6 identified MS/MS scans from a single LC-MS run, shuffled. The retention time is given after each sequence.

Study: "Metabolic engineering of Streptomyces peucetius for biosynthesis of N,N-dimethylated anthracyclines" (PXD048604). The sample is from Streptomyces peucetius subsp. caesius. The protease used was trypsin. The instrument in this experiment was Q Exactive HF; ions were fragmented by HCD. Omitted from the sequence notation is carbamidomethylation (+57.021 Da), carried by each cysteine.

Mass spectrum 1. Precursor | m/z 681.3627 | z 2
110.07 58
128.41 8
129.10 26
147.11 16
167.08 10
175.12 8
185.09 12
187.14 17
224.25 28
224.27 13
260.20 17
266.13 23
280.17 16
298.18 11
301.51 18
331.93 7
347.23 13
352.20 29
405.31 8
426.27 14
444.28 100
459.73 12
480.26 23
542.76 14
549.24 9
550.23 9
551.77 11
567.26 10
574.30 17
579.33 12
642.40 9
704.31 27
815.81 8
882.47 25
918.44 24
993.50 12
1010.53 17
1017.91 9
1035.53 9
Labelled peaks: 110.07: Imm-H | 129.10: y1-H2O+ | 147.11: y1+ | 167.08: internal PS-H2O | 185.09: internal PS | 187.14: a2+ | 260.20: y2+ | 266.13: internal HQ | 280.17: internal PSL-H2O | 298.18: internal PSL | 347.23: y3+ | 352.20: b3+ | 426.27: y4-H2O+ | 444.28: y4+ | 459.73: b8++ | 480.26: b4+ | 542.76: b10-H2O++ | 551.77: b10++ | 574.30: y10++ | 579.33: b5+ | 882.47: y8+ | 918.44: b8+ | 993.50: y9-NH3+ | 1010.53: y9+
ID: TLHQVSHDPSLK (prob. 99%)
Retention time: 20.2 min

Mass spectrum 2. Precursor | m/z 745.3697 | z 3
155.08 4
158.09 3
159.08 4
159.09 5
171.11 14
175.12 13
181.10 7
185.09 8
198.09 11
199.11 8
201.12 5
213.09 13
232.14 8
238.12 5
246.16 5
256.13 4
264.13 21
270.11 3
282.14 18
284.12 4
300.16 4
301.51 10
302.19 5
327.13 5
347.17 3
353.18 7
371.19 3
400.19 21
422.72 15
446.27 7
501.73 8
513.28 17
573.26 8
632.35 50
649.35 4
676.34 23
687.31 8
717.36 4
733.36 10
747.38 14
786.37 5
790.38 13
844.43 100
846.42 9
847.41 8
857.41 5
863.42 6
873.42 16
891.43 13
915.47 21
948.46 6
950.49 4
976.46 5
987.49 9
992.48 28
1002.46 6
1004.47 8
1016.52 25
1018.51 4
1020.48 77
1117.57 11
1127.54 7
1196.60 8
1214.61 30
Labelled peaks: 158.09: y1-NH3+ | 159.08: internal GT | 159.09: Imm-W | 171.11: internal PT-CO | 175.12: y1+ | 181.10: internal PT-H2O | 185.09: internal PD-CO | 199.11: internal PT | 201.12: internal SL | 213.09: internal PD | 246.16: y2+ | 282.14: internal PTT-H2O | 284.12: internal APD | 300.16: internal PTT | 371.19: internal PTTA | 400.19: b4+ | 422.72: y7++ | 446.27: y4+ | 501.73: b10-H2O++ | 513.28: b5+ | 632.35: y5+ | 676.34: b6+ | 687.31: b14-NH3++ | 733.36: b7+ | 747.38: y6+ | 790.38: b8+ | 844.43: y7+ | 873.42: b9-H2O+ | 891.43: b9+ | 915.47: y8+ | 992.48: a10+ | 1002.46: b10-H2O+ | 1016.52: y9+ | 1020.48: b10+ | 1117.57: y10+ | 1196.60: y11-H2O+ | 1214.61: y11+
ID: RAGDLYGGTEPTTAPDWSLAR (prob. 99%)
Retention time: 45.1 min

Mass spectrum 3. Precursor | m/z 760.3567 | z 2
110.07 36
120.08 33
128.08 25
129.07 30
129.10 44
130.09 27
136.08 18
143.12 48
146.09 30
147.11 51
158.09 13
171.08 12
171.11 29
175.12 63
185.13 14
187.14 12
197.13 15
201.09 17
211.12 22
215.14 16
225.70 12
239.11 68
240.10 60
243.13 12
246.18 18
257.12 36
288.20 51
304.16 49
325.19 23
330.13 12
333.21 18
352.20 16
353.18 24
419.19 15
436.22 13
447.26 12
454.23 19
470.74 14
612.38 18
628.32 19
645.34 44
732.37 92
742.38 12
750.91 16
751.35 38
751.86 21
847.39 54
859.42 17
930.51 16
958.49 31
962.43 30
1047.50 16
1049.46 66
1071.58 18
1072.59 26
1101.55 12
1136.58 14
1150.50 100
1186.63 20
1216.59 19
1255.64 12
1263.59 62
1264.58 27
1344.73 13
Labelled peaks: 158.09: y1-NH3+ | 175.12: y1+ | 187.14: internal IT-CO | 197.13: internal IT-H2O | 215.14: internal IT | 239.11: b2-H2O+ | 240.10: b2-NH3+ | 243.13: internal EI | 257.12: b2+ | 288.20: y2+ | 352.20: b3-H2O+ | 353.18: b3-NH3+ | 454.23: b4-NH3+ | 628.32: y5-NH3+ | 645.34: y5+ | 732.37: y6+ | 751.35: prec-H2O++ | 847.39: y7+ | 962.43: y8+ | 1049.46: y9+ | 1150.50: y10+ | 1263.59: y11+
ID: QQITSDDSPMEIR (prob. 99%)
Retention time: 34.7 min

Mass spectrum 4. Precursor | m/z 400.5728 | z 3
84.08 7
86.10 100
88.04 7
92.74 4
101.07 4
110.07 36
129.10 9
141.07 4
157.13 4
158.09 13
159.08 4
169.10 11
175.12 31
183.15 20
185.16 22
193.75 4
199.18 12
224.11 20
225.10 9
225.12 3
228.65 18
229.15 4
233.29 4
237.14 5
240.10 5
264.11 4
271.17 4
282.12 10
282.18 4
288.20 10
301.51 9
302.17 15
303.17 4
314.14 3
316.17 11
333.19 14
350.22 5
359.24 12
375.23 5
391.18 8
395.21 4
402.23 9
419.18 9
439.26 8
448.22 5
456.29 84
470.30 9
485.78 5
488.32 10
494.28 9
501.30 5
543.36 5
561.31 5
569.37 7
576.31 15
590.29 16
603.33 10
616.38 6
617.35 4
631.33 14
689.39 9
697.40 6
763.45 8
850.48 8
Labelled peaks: 86.10: Imm-L/I | 110.07: Imm-H | 158.09: y1-NH3+ | 169.10: internal PA | 175.12: y1+ | 185.16: a2+ | 225.10: internal HS | 228.65: y4++ | 237.14: internal VH | 264.11: internal HSG-H2O | 271.17: y2-NH3+ | 282.12: internal HSG | 288.20: y2+ | 316.17: b6++ | 350.22: b3+ | 359.24: y3+ | 395.21: internal SGHL | 419.18: internal HSGH | 439.26: y4-NH3+ | 456.29: y4+ | 494.28: b5+ | 569.37: y5+ | 603.33: a6+ | 631.33: b6+ | 763.45: y7+ | 850.48: y8+
ID: LVHSGHLPAIR (prob. 99%)
Retention time: 27.0 min

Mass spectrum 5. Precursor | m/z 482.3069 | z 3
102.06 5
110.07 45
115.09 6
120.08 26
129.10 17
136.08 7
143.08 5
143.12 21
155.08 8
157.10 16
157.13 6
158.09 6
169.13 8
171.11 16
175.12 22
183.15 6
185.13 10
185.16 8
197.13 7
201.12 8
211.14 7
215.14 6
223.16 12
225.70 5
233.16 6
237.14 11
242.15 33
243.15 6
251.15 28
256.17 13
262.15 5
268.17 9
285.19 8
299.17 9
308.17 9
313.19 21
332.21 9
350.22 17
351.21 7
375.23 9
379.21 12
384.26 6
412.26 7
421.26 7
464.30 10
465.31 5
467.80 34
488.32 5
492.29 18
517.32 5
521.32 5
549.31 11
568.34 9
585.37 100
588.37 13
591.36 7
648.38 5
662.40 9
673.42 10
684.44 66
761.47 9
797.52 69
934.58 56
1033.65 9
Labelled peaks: 110.07: Imm-H | 115.09: internal AA-CO | 129.10: a2+ | 143.08: internal AA | 143.12: internal GI-CO | 157.10: b2+ | 157.13: internal IA-CO | 158.09: y1-NH3+ | 169.13: internal VP-CO | 171.11: internal GI | 175.12: y1+ | 183.15: internal PL-CO | 185.13: internal IA | 197.13: internal VP | 201.12: internal LS | 211.14: internal PL | 223.16: internal HL-CO | 237.14: internal VH | 242.15: internal GIA | 251.15: internal HL | 256.17: internal IAA | 308.17: internal AVH | 313.19: internal GIAA | 350.22: internal VHL | 375.23: y3+ | 379.21: internal AAVH | 384.26: a5+ | 412.26: b5+ | 421.26: internal AVHL | 467.80: y8++ | 488.32: y4+ | 517.32: y9++ | 568.34: y5-NH3+ | 585.37: y5+ | 588.37: y11++ | 648.38: b7+ | 673.42: y13++ | 684.44: y6+ | 761.47: b8+ | 797.52: y7+ | 934.58: y8+ | 1033.65: y9+
ID: VGIAAVHLVPLSLR (prob. 99%)
Retention time: 56.6 min

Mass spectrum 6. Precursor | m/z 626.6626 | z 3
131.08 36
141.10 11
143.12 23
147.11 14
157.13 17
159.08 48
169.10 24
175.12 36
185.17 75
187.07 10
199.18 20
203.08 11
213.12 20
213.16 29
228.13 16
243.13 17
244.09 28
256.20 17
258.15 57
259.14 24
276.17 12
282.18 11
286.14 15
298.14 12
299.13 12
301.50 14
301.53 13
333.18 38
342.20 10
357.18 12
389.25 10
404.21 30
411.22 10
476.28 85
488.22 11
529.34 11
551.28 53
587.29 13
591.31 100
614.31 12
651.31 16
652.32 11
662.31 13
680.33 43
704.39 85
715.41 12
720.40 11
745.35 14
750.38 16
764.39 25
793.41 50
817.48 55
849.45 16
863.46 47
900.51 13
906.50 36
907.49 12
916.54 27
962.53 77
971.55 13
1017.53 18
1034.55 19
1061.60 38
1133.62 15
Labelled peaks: 131.08: a2+ | 147.11: y1+ | 159.08: b2+ | 244.09: internal GDA | 258.15: b3+ | 286.14: internal IGD | 333.18: y3+ | 357.18: internal IGDA | 404.21: y4+ | 551.28: y5+ | 614.31: b7+ | 662.31: y6-H2O+ | 680.33: y6+ | 745.35: b8+ | 793.41: y7+ | 906.50: y8+ | 1017.53: y9-NH3+ | 1034.55: y9+ | 1133.62: y10+
ID: SAVIGDAMVQILEFAGEK (prob. 99%)
Retention time: 67.1 min